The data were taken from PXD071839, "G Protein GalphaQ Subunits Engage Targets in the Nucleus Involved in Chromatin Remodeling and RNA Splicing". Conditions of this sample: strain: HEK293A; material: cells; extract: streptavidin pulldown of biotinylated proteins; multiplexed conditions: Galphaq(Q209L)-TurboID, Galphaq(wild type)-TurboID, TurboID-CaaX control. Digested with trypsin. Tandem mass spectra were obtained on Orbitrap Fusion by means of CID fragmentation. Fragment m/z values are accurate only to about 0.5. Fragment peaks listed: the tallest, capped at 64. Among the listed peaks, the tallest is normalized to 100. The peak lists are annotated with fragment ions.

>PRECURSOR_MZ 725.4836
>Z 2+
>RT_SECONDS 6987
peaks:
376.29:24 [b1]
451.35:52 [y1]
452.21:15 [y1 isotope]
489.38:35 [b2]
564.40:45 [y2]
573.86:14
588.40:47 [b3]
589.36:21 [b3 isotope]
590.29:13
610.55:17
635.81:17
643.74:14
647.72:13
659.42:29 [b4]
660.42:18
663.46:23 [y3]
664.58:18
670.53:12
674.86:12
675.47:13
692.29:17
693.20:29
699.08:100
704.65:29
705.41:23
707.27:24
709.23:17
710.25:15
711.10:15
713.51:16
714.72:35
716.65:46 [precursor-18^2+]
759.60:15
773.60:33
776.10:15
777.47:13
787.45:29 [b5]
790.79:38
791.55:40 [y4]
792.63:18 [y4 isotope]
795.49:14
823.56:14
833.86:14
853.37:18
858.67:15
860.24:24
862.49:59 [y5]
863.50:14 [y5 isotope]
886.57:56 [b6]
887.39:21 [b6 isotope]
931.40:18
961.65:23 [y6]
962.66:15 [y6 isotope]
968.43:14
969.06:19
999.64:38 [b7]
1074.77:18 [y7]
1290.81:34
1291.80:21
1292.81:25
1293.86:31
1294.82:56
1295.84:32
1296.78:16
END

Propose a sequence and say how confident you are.
(+304.21)-ALVAQVIK(+304.21)
Estimated probability: 99%

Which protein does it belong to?
Bridge-like lipid transfer protein family member 2 (BLTP2, Q14667), residues 2171 to 2178.

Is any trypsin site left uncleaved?
Count: 0.

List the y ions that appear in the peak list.
y1, y2, y3, y4, y5, y6 and y7.